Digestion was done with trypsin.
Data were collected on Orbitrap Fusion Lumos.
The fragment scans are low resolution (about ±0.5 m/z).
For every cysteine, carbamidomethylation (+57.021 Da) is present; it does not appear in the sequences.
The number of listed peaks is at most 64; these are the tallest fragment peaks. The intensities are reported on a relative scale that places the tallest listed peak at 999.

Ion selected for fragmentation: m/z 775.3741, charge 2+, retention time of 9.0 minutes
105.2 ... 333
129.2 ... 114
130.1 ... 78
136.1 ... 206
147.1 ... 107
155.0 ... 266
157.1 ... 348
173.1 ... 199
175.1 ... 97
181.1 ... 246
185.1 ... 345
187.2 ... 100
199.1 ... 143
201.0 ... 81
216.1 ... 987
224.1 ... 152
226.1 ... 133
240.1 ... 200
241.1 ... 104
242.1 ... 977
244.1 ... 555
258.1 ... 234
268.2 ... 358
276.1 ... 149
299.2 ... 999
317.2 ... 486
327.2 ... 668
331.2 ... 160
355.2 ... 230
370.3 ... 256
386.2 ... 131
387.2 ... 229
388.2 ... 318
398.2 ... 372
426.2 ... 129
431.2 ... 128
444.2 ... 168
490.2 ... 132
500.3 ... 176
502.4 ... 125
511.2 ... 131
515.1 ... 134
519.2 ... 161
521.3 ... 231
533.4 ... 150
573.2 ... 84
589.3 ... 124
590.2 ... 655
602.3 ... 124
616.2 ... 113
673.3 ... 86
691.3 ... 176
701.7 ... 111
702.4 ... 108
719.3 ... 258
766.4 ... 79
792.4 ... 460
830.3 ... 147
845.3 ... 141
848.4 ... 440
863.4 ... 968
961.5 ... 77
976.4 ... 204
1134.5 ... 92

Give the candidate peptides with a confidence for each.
{"SPGLYAIEEGEQEK": "99%"}

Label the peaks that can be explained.
129.2 -> y1-H2O+, 136.1 -> imm Y, 147.1 -> y1+, 157.1 -> a2+, 185.1 -> b2+, 224.1 -> b3-H2O+, 242.1 -> b3+, 258.1 -> y2-H2O+, 276.1 -> y2+, 327.2 -> a4+, 355.2 -> b4+, 386.2 -> y3-H2O+, 387.2 -> y3-NH3+, 490.2 -> a5+, 500.3 -> b5-H2O+, 533.4 -> y4+, 573.2 -> y5-NH3+, 589.3 -> b6+, 590.2 -> y5+, 702.4 -> b7+, 719.3 -> y6+, 766.4 -> precursor-H2O++, 830.3 -> y7-H2O+, 848.4 -> y7+, 961.5 -> y8+

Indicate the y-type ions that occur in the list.
y1, y2, y4, y5, y6, y7 and y8.

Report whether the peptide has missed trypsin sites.
The peptide contains none.

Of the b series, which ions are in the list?
b2, b3, b4, b6 and b7.